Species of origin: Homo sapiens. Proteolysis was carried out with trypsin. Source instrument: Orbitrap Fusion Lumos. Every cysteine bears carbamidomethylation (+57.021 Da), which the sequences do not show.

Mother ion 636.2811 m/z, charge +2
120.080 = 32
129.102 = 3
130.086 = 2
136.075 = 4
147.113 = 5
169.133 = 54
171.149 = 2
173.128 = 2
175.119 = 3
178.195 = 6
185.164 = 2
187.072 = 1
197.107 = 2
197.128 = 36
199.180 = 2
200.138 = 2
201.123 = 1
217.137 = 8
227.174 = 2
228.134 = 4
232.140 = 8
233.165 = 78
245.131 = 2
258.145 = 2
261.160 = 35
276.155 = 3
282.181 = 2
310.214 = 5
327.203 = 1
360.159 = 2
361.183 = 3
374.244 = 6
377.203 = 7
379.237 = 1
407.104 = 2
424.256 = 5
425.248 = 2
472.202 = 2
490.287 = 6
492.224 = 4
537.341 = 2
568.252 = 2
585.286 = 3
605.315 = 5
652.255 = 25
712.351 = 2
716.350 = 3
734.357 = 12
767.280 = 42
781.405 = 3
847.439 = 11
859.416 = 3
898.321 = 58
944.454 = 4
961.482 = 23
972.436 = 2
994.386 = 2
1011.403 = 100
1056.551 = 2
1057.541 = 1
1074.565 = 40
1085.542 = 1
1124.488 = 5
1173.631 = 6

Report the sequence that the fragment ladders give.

From precursor m/z 636.2811 and charge 2+, the neutral mass comes to 1270.548 Da.

We read the y series from the C-terminus, starting from water plus a proton (19.018):
y1 175.119: +156.101 = R
y2 232.140: +57.021 = G
y3 361.183: +129.043 = E
y4 492.224: +131.041 = M
y5 652.255: +160.031 = C(+57.02)
y6 767.280: +115.025 = D
y7 898.321: +131.041 = M
y8 1011.403: +113.082 = L/I
y9 1124.488: +113.085 = L/I
Last y -> MH+ (whole peptide): 147.07 = F

The b-ion series, read from the N-terminus, with a start of 1.007 (one proton):
b2 261.160: +260.153 = a gap, perhaps F + L/I
b3 374.244: +113.084 = L/I

With a calculated mass of 1270.551 Da, FILMDCMEGR is the matched peptide. Caveat: nothing in these steps tells L from I.

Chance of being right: 0.99
Annotated peaks:
y(1): 175.119
y(2): 232.140
y(3): 361.183
y(4): 492.224
y(5): 652.255
y(6): 767.280
y(7): 898.321
y(8): 1011.403
y(9): 1124.488
b(2): 261.160
b(3): 374.244
y(8)-NH3: 994.386
a(2): 233.165
internal-EG: 187.072
internal-IL-CO: 199.180
internal-LM-CO: 217.137
internal-IL: 227.174
internal-LM: 245.131
internal-LMD: 360.159
internal-MDC: 407.104
imm. F: 120.080
Probably mixed in: PVINIEDLTEK/2 at m/z 635.85, with y(1) 147.113, b(2) 197.128, y(2) 276.155, b(3) 310.214, y(3) 377.203, b(4) 424.256, y(4) 490.287, b(5) 537.341, y(5) 605.315, y(6) 734.357, b(7) 781.405, y(7) 847.439, y(8) 961.482, y(9) 1074.565, y(10) 1173.631